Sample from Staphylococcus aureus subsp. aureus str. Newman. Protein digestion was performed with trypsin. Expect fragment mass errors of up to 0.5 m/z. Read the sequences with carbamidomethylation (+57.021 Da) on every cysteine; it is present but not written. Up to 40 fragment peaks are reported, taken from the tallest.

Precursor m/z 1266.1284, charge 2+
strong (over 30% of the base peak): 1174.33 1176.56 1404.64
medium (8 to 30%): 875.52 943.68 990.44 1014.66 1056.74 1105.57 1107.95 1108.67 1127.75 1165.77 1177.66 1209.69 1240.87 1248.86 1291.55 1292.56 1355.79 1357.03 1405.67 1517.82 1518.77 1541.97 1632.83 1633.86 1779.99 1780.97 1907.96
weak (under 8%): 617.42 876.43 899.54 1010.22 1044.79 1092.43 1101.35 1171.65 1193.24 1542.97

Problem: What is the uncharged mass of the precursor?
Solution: Neutral mass: 2530.242 Da; formula: (m/z − 1.00728) × 2.

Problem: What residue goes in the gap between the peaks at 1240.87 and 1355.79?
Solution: Difference 114.92, in line with aspartate (D) (residue mass 115.03).

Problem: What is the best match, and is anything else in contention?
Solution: IAPTIQKFDILDADDEEDQNLK 99%

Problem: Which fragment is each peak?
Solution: 617.42 [y5] | 875.52 [y7] | 990.44 [y8] | 1105.57 [y9] | 1176.56 [y10] | 1291.55 [y11] | 1404.64 [y12] | 1517.82 [y13] | 1632.83 [y14] | 1779.99 [y15] | 1907.96 [y16] | 1174.33 [y20^2] | 1209.69 [y21^2] | 899.54 [b8] | 1014.66 [b9] | 1127.75 [b10] | 1240.87 [b11] | 1355.79 [b12] | 1541.97 [b14] | 1193.24 [b21^2] | 876.43 [y7 M+1] | 1177.66 [y10 M+1] | 1292.56 [y11 M+1] | 1405.67 [y12 M+1] | 1518.77 [y13 M+1] | 1542.97 [b14 M+1] | 1633.86 [y14 M+1] | 1780.97 [y15 M+1]

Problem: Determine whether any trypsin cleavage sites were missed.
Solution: 1 missed: after K7.

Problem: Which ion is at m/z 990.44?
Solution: The peak at m/z 990.44 belongs to y8, i.e. the last 8 residues (DEEDQNLK), charge 1+.

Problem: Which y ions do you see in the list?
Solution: y5, y7, y8, y9, y10, y11, y12, y13, y14, y15, y16, y20 and y21.

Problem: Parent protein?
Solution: Probable DNA-directed RNA polymerase subunit delta (rpoE, A6QIX2), residues 91 to 112.